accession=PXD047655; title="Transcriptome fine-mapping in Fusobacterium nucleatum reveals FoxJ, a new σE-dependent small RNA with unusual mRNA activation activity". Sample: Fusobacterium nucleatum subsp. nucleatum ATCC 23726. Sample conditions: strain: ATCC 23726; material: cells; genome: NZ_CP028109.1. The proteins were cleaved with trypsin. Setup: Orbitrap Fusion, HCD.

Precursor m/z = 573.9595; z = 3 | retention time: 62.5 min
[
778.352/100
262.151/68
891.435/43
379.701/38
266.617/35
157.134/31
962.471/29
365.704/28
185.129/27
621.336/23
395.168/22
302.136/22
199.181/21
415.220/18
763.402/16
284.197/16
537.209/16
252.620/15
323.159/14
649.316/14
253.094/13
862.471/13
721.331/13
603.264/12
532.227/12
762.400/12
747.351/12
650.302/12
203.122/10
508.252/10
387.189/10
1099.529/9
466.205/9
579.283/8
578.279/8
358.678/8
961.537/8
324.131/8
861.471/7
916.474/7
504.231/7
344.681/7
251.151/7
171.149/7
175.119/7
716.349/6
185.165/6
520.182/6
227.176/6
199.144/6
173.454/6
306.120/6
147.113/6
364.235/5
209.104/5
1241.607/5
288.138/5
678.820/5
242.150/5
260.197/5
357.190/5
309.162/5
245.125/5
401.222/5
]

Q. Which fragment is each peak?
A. 175.12 [y1] | 199.18 [a2] | 209.10 [AH internal] | 227.18 [b2] | 242.15 [AIG internal] | 245.13 [y2-NH3] | 251.15 [LH internal] | 253.09 [HD internal] | 262.15 [y2] | 324.13 [HDA internal] | 364.24 [b3] | 379.70 [b7²⁺] | 395.17 [HDAA internal] | 415.22 [b8²⁺] | 520.18 [y4-NH3] | 537.21 [y4] | 621.34 [b6] | 678.82 [y13²⁺] | 721.33 [y6] | 747.35 [y14²⁺] | 778.35 [y7] | 891.44 [y8] | 962.47 [y9] | 1099.53 [y10] | 1241.61 [y12]

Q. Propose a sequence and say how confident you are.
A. ILHDAAHAIGAIC[+57.0215]DSR (confidence 99%)
Probable co-eluting peptide: AIVVLASTQDK/2 at m/z 572.83, with 147.11 [y1] | 185.13 [b2] | 284.20 [b3] | 578.28 [y5] | 649.32 [y6] | 762.40 [y7] | 861.47 [y8]